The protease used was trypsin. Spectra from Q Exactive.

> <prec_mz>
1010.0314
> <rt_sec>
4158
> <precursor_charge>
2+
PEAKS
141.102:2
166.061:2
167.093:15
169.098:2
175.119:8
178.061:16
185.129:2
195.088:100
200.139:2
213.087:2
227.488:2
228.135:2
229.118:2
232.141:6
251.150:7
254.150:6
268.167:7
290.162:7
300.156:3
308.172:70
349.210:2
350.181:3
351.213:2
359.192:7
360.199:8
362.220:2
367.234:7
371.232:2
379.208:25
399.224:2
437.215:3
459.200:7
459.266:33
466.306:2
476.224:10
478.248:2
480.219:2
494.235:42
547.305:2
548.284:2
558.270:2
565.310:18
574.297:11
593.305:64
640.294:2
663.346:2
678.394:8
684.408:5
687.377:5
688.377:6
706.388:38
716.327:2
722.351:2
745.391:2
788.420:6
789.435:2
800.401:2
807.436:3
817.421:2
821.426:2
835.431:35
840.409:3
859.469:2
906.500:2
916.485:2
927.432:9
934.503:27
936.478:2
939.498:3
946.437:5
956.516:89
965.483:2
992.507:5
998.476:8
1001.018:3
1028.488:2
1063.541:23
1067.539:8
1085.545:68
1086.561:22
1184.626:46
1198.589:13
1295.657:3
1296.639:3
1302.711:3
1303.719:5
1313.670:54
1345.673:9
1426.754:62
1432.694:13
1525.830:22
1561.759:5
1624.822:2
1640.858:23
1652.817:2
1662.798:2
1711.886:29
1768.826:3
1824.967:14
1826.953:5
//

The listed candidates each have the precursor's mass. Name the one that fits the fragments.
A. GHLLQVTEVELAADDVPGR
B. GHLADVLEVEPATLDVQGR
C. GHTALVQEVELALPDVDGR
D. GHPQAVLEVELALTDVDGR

B, which is GHLADVLEVEPATLDVQGR.

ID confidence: 0.99
Fragment assignments:
* 175.119 = y(1)
* 232.141 = y(2)
* 360.199 = y(3)
* 459.266 = y(4)
* 574.297 = y(5)
* 687.377 = y(6)
* 788.420 = y(7)
* 859.469 = y(8)
* 956.516 = y(9)
* 1184.626 = y(11)
* 1313.670 = y(12)
* 1426.754 = y(13)
* 1525.830 = y(14)
* 1640.858 = y(15)
* 1711.886 = y(16)
* 1824.967 = y(17)
* 195.088 = b(2)
* 308.172 = b(3)
* 379.208 = b(4)
* 494.235 = b(5)
* 593.305 = b(6)
* 706.388 = b(7)
* 835.431 = b(8)
* 934.503 = b(9)
* 1063.541 = b(10)
* 939.498 = y(9)-NH3
* 1067.539 = y(10)-H2O
* 1295.657 = y(12)-H2O
* 1296.639 = y(12)-NH3
* 290.162 = b(3)-H2O
* 476.224 = b(5)-H2O
* 688.377 = b(7)-H2O
* 817.421 = b(8)-H2O
* 916.485 = b(9)-H2O
* 821.426 = b(16)-H2O²⁺
* 167.093 = a(2)
* 351.213 = a(4)
* 565.310 = a(6)
* 678.394 = a(7)
* 807.436 = a(8)
* 906.500 = a(9)
* 1001.018 = precursor-H2O²⁺
* 141.102 = internal PA-CO
* 169.098 = internal PA
* 185.129 = internal LA
* 200.139 = internal VQ-CO
* 228.135 = internal VQ
* 229.118 = internal EV
* 251.150 = internal HL
* 300.156 = internal LAD
* 399.224 = internal LADV
* 437.215 = internal HLAD
Likely interfering peptide: ASLSTESFISASSFQETTK [z=2] - y(3) 349.210, b(4) 359.192, y(4) 478.248, y(7) 840.409, y(9) 998.476, y(11) 1198.589, y(13) 1432.694